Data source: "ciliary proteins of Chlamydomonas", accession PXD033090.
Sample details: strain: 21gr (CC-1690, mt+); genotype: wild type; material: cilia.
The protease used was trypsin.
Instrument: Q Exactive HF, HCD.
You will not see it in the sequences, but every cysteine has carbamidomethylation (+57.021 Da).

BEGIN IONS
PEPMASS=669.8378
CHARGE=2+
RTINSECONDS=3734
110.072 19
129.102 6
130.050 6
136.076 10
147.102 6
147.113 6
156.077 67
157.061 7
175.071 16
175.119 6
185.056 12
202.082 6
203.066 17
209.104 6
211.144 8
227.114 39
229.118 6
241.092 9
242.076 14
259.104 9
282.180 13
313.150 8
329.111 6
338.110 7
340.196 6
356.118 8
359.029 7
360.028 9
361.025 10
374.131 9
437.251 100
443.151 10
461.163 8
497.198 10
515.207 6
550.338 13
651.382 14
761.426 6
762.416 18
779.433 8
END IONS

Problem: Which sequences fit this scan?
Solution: DSGNSVQTLPLAH
Chance of being right: 99%

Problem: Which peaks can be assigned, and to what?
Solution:
m/z 156.077: y(1)
m/z 227.114: y(2)
m/z 340.196: y(3)
m/z 437.251: y(4)
m/z 550.338: y(5)
m/z 651.382: y(6)
m/z 203.066: b(2)
m/z 374.131: b(4)
m/z 461.163: b(5)
m/z 209.104: y(2)-H2O
m/z 761.426: y(7)-H2O
m/z 762.416: y(7)-NH3
m/z 185.056: b(2)-H2O
m/z 242.076: b(3)-H2O
m/z 356.118: b(4)-H2O
m/z 443.151: b(5)-H2O
m/z 175.071: a(2)
m/z 202.082: internal NS
m/z 211.144: internal LP
m/z 241.092: internal SGN-H2O
m/z 259.104: internal SGN
m/z 282.180: internal PLA
m/z 110.072: Imm-H

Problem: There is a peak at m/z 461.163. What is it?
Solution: For m/z 461.163, the assignment is b(5): the first 5 residues (DSGNS), charge 1+.

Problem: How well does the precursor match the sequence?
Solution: Calculation gives m/z 669.8360, hence an error of +2.6 ppm.

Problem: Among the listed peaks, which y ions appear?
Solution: y1, y2, y3, y4, y5 and y6.

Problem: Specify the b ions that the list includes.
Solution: b2, b4 and b5.